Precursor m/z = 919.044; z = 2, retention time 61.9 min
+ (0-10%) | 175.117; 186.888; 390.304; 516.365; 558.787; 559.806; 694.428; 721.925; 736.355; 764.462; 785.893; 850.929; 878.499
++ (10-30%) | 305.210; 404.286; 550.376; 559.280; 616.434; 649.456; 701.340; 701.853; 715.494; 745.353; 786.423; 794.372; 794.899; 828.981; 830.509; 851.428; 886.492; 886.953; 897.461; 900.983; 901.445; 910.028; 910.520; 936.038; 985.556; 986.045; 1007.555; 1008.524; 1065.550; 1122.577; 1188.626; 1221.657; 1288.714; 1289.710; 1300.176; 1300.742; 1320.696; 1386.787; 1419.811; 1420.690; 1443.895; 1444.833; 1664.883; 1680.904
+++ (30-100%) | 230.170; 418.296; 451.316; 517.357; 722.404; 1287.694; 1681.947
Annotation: y1 at 451.316, y2 at 550.376, y3 at 649.456, y4 at 764.462, y6 at 1007.555, y7 at 1122.577, y8 at 1221.657, y9 at 1320.696, y10 at 1419.811, b1 at 418.296, b2 at 517.357, b3 at 616.434, b4 at 715.494, b5 at 830.509, b8 at 1188.626, b9 at 1287.694, b10 at 1386.787, a1 at 390.304, p-H2O++ at 910.028, p-NH3++ at 910.520, cleaved tag at 305.210
Assignment: [+304.2071]-LVVVDENDVVK[+304.2071], probability 0.99
Molecular formula: C70[13C]14H143N15[15N]4O25; Share of listed intensity explained: 40%; Cleavages seen: 9 of 10

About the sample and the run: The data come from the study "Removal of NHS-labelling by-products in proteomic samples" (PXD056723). The study covers Homo sapiens and Bos taurus. Recorded for this sample: strain: Expi293; material: cell line tryptic peptides; treatment: Tris quench. The proteins underwent trypsin digestion. Instrument: Orbitrap Ascend; fragmentation: HCD.